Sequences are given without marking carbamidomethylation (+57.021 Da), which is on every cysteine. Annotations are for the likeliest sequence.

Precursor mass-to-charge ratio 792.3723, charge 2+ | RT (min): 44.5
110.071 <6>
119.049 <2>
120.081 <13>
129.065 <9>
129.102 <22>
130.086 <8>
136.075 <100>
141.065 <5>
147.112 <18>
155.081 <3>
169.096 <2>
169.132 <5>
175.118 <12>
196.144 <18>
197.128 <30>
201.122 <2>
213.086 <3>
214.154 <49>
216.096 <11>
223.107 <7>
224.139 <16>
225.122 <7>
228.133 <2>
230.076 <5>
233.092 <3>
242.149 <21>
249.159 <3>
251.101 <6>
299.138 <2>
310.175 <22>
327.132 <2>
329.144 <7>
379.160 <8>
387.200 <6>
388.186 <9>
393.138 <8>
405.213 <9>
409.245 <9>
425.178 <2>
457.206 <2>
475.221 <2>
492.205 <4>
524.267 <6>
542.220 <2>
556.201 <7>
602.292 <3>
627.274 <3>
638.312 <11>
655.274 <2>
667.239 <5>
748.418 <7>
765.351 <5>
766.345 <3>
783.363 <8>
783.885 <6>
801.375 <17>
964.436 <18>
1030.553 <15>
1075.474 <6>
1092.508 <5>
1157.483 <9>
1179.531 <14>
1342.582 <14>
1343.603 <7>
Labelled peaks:
147.112,y1
310.175,y2
409.245,y3
524.267,y4
638.312,y5
801.375,y6
964.436,y7
1179.531,y9
1342.582,y10
242.149,b2
405.213,b3
783.363,b6
129.102,y1-H2O
130.086,y1-NH3
1075.474,y8-NH3
224.139,b2-H2O
225.122,b2-NH3
387.200,b3-H2O
388.186,b3-NH3
475.221,b4-NH3
602.292,b5-H2O
765.351,b6-H2O
766.345,b6-NH3
1157.483,b9-H2O
214.154,a2
216.096,int(SQ)
223.107,int(YS-CO)
230.076,int(ND)
233.092,int(YS-H2O)
251.101,int(YS)
299.138,int(YY-CO)
327.132,int(YY)
329.144,int(NDV)
379.160,int(YSQ)
393.138,int(YND)
492.205,int(YNDV)
542.220,int(YSQY)
556.201,int(YYND)
136.075,Y immonium
Putative peptide: QLYSQYYNDVYK
Confidence: 99%
Alternatives: none found
Elemental formula: C74H102N16O23 | Calculated monoisotopic mass: 1582.7304 Da | Precursor error: -0.2 ppm | Matched intensity: 74% | Cleavages seen: 9 of 11 | Protein's organism: Phaeodactylum tricornutum

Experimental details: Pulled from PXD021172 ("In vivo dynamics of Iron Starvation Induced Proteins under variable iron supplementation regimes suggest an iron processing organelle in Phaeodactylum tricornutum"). The sample analysed here came from Phaeodactylum tricornutum. Experimental condition: material: cells. Digestion of the proteins employed trypsin. The mass spectrometer was Q Exactive Plus.